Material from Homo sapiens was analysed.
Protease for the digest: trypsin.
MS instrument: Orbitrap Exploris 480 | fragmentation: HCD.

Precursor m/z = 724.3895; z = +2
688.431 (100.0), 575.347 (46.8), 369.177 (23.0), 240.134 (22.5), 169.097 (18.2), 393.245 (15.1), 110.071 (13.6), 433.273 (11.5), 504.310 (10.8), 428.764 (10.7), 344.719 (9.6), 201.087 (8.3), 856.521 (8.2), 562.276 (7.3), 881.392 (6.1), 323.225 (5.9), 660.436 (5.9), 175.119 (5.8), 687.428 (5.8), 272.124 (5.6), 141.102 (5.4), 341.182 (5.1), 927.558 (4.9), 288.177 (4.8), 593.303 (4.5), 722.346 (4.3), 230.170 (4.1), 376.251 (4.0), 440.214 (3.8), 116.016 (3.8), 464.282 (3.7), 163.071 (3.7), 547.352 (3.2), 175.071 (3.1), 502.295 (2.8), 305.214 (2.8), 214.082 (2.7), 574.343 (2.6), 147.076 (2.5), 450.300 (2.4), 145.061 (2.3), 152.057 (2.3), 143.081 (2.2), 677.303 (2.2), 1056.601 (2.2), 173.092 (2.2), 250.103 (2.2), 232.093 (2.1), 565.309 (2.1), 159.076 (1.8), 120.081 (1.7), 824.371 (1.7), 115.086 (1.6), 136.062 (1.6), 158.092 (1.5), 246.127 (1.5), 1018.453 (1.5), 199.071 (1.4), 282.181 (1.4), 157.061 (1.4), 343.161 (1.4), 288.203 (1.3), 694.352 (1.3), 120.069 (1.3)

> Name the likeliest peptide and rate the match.
[+304.2071]-QAALPAAEAASSG
Estimated confidence: firm

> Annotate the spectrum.
163.071 -> y(2) +SG | 250.103 -> y(3) +S | 433.273 -> b(1) +[+304.2071]-Q | 504.310 -> b(2) +A | 575.347 -> b(3) +A | 688.431 -> b(4) +L | 856.521 -> b(6) +PA | 927.558 -> b(7) +A | 1056.601 -> b(8) +E | 145.061 -> y(2)-H2O | 232.093 -> y(3)-H2O | 547.352 -> a(3) | 660.436 -> a(4) | 115.086 -> internal-AA-CO | 141.102 -> internal-PA-CO | 143.081 -> internal-AA | 147.076 -> internal-SS-CO | 157.061 -> internal-SS-H2O | 159.076 -> internal-AS | 169.097 -> internal-PA | 173.092 -> internal-AE-CO | 175.071 -> internal-SS | 201.087 -> internal-AE | 240.134 -> internal-PAA | 272.124 -> internal-AAE | 282.181 -> internal-ALP | 343.161 -> internal-AAEA | 369.177 -> internal-PAAE | 440.214 -> internal-PAAEA | 305.214 -> intact tag

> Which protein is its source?
UPF0449 protein C19orf25 (C19orf25, Q9UFG5), residues 106 to 118.

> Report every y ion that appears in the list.
y2 and y3.